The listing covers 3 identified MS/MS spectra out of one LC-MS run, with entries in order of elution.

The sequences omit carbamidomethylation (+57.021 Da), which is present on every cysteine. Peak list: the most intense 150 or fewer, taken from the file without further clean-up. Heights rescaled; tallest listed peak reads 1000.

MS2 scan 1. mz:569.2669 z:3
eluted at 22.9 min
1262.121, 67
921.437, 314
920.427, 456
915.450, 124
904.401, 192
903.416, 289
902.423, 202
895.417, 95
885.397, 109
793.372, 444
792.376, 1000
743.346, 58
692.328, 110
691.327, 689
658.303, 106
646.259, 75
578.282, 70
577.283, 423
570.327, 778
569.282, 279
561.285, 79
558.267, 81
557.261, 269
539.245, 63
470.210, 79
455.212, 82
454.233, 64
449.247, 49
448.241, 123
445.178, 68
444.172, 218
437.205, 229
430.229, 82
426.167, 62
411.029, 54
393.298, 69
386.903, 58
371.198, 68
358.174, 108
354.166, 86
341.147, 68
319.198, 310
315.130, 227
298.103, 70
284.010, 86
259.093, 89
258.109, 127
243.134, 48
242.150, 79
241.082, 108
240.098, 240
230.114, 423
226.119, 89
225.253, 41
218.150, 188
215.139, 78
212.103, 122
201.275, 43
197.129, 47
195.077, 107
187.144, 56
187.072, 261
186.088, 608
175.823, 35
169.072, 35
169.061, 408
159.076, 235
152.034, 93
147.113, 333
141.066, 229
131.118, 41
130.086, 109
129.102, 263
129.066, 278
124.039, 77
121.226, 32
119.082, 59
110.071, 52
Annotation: 147.113: y1+, 218.150: y2+, 319.198: y3+, 448.241: y4+, 577.283: y5+, 691.327: y6+, 792.376: y7+, 920.427: y8+, 186.088: b2+, 315.130: b3+, 444.172: b4+, 557.261: b5+, 658.303: b6+, 129.102: y1-H2O+, 130.086: y1-NH3+, 430.229: y4-H2O+, 902.423: y8-H2O+, 903.416: y8-NH3+, 169.061: b2-NH3+, 298.103: b3-NH3+, 426.167: b4-H2O+, 539.245: b5-H2O+, 187.144: int. LT-CO, 197.129: int. LT-H2O, 212.103: int. TQ-H2O, 215.139: int. LT, 230.114: int. TQ, 241.082: int. Q[Deamidated]E-H2O, 243.134: int. EL, 258.109: int. QQ[Deamidated], 259.093: int. Q[Deamidated]E, 358.174: int. TQQ, 445.178: b4+ iso1, 449.247: y4+ iso1, 558.267: b5+ iso1, 578.282: y5+ iso1, 692.328: y6+ iso1, 793.372: y7+ iso1, 921.437: y8+ iso1
Plausible peptides:
1) GQQ[Deamidated]ELTQQTNEETAK [95%]
2) GQ[Deamidated]QELTQQTNEETAK [5%]
The fragments leave the site open.

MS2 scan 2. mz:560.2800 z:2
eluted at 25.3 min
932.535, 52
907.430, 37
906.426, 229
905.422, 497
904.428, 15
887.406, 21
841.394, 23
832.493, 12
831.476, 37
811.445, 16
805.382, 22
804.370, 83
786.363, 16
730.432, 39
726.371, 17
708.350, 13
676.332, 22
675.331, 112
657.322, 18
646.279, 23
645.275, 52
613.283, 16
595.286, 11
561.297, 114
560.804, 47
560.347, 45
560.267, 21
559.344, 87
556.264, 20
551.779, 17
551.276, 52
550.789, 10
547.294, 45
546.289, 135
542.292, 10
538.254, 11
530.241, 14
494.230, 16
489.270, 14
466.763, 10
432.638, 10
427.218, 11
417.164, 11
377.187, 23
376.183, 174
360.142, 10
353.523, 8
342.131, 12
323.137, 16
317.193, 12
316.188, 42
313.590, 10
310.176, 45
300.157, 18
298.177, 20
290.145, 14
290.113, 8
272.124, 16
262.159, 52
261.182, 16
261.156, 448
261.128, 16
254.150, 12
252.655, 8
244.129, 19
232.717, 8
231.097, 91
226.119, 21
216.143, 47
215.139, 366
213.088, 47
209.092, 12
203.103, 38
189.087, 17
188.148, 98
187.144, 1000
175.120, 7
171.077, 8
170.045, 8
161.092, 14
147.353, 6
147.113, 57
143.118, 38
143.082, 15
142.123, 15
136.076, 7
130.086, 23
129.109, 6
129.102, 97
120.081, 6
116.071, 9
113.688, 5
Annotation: 147.113: y1+, 261.156: y2+, 376.183: y3+, 489.270: y4+, 546.289: y5+, 675.331: y6+, 804.370: y7+, 905.422: y8+, 215.139: b2+, 316.188: b3+, 129.102: y1-H2O+, 130.086: y1-NH3+, 244.129: y2-NH3+, 657.322: y6-H2O+, 786.363: y7-H2O+, 887.406: y8-H2O+, 298.177: b3-H2O+, 427.218: b4-H2O+, 556.264: b5-H2O+, 613.283: b6-H2O+, 726.371: b7-H2O+, 841.394: b8-H2O+, 187.144: a2+, 551.276: parent-H2O++, 203.103: int. TE-CO, 213.088: int. TE-H2O, 231.097: int. TE, 300.157: int. EGI, 342.131: int. TEE-H2O, 360.142: int. TEE, 417.164: int. TEEG, 188.148: a2+ iso1, 216.143: b2+ iso1, 262.159: y2+ iso1, 317.193: b3+ iso1, 377.187: y3+ iso1, 547.294: y5+ iso1, 551.779: parent-H2O++ iso1, 676.332: y6+ iso1, 906.426: y8+ iso1, 907.430: y8+ iso2
Plausible peptides:
1) TLTEEGIN[Deamidated]NK [98%]

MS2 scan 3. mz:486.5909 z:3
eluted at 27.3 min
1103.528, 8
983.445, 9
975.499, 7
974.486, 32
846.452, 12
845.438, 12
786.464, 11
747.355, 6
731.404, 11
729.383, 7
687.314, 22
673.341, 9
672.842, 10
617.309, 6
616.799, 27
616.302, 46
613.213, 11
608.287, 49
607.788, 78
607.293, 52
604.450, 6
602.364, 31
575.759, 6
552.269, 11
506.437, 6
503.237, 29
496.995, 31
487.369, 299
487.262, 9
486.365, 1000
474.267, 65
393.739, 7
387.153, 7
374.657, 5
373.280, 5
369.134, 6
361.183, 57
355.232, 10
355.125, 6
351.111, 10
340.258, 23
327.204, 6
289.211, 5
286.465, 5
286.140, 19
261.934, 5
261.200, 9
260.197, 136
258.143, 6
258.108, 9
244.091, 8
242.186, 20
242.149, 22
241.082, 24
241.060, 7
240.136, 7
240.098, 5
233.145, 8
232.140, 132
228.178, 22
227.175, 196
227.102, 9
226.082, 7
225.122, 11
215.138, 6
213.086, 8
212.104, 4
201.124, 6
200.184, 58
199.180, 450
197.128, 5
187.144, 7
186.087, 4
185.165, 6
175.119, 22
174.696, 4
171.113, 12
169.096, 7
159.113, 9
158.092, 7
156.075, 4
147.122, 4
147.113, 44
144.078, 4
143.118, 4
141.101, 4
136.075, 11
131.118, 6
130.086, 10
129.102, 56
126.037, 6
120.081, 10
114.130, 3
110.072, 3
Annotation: 175.119: y1+, 232.140: y2+, 361.183: y3+, 474.267: y4+, 602.364: y5+, 731.404: y6+, 845.438: y7+, 974.486: y8+, 1103.528: y9+, 552.269: y9++, 616.302: y10++, 672.842: y11++, 227.175: b2+, 355.232: b3+, 158.092: y1-NH3+, 607.293: y10-H2O++, 607.788: y10-NH3++, 199.180: a2+, 729.383: parent++, 226.082: int. EN-H2O, 240.098: int. QE-H2O, 240.136: int. EK-H2O, 242.149: int. LQ, 242.186: int. KL, 244.091: int. EN, 258.108: int. QE, 258.143: int. EK, 387.153: int. QEE, 200.184: a2+ iso1, 228.178: b2+ iso1, 233.145: y2+ iso1, 608.287: y10-NH3++ iso1, 616.799: y10++ iso1, 673.341: y11++ iso1
Plausible peptides:
1) LLQEENEKLQ[Deamidated]GR [99%]

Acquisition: Organism: Homo sapiens. Proteins were proteolysed with trypsin. Fragment ions were generated by HCD.